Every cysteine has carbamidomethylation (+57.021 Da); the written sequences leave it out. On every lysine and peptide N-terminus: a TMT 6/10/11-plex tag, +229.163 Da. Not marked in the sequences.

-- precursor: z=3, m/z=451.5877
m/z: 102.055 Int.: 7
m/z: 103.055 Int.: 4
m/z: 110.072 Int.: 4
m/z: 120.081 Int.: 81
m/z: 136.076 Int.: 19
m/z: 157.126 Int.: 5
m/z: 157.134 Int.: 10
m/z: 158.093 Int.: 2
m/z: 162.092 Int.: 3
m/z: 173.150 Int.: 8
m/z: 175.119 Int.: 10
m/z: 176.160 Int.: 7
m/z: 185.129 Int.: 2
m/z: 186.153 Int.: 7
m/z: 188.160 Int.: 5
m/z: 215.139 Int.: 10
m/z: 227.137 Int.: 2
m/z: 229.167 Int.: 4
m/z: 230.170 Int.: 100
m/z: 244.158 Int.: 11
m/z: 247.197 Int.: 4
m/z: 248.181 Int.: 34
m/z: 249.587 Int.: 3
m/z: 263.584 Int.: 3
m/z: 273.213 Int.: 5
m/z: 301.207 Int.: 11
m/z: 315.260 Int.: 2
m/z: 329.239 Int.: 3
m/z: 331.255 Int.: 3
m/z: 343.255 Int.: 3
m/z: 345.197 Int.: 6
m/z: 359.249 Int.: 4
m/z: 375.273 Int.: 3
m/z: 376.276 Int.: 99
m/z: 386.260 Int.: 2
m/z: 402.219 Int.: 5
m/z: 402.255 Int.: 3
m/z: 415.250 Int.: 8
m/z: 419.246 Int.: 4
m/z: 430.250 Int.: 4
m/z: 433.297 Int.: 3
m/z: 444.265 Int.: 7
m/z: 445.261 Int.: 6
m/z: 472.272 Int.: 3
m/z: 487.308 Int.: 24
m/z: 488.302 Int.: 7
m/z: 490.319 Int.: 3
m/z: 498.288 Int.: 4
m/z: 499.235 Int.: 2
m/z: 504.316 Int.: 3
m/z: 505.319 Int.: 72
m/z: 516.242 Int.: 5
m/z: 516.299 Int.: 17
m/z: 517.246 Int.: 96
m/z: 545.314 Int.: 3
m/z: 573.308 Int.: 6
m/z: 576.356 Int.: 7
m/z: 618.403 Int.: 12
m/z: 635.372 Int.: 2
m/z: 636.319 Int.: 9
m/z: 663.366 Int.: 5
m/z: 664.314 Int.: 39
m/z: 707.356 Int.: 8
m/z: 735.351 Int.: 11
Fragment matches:
376.276 y1
505.319 y2
618.403 y3
345.197 b1
402.219 b2
517.246 b3
664.314 b4
735.351 b5
359.249 y1-NH3
487.308 y2-H2O
244.158 y2-H2O^2
499.235 b3-H2O
636.319 a4
707.356 a5
157.134 internal AI-CO
185.129 internal AI
102.055 imm. E
120.081 imm. F
230.170 whole tag
Proposed sequence: DGDFAIEK - 0.99
Modified residues: only the fixed ones; Molecular formula: C55[13C]8H99N11[15N]2O19; Monoisotopic mass: 1351.7389 Da; Precursor error: +1.7 ppm; Backbone bonds with an ion: 7 of 7; Source protein: F-ATPase gamma subunit (ATPase, R1DKU4)

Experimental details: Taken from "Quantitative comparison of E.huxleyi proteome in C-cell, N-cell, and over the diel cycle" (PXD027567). The biological source of the sample is Emiliania huxleyi. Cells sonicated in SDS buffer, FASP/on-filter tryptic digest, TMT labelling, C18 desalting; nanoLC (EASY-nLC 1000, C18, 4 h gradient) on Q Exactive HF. The enzyme used for digestion was trypsin. Mass spectrometer: Q Exactive HF. Fragmentation method: HCD.